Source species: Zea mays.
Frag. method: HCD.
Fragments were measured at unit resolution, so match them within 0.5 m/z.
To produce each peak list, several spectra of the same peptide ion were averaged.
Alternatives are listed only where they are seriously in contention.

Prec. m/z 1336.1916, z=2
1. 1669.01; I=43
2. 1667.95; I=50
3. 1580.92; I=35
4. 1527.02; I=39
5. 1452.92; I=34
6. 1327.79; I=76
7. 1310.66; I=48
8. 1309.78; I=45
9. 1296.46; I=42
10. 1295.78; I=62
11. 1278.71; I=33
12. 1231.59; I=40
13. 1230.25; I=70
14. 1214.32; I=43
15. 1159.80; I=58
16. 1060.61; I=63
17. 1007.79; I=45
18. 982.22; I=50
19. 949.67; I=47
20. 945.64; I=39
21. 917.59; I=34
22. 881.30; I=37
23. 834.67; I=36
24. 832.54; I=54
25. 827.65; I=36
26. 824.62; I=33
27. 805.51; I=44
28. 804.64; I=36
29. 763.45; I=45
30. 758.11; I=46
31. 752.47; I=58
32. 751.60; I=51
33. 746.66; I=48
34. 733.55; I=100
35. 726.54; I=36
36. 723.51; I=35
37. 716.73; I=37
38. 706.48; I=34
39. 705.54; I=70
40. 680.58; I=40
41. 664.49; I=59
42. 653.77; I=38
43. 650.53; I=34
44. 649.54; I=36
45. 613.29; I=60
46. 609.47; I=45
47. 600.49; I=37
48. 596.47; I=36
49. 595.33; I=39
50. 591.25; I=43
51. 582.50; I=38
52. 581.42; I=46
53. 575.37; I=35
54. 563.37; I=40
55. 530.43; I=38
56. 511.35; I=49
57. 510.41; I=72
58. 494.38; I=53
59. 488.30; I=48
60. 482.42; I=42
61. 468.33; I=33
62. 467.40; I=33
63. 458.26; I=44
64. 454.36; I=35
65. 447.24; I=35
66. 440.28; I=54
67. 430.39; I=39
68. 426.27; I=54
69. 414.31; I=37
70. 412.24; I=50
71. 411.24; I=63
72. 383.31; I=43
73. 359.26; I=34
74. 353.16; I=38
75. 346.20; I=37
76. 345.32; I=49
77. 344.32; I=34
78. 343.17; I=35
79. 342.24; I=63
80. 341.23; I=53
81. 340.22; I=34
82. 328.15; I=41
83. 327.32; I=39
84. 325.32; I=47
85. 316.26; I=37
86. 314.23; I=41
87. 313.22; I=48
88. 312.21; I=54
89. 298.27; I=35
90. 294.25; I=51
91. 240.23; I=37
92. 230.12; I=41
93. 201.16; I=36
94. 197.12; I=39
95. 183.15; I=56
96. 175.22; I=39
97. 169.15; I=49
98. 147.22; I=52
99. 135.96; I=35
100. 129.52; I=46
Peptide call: QLVSQGHVLDVFASALDQVGLAEM[Oxidation]K
Confidence: 0.90
Next best: none in contention
Chemical formula: C117H191N31O38S
Intensity explained: 8%
Backbone bonds with an ion: 7 of 24
Residues whose order the peaks leave open: Q1-V3, S4-G6, H7-Q18, G20-L21, A22-E23
Assigned peaks:
- y1, 147.22
- y2, 294.25
- y4, 494.38
- y6, 664.49
- y7, 763.45
- b3, 341.23
- b6, 613.29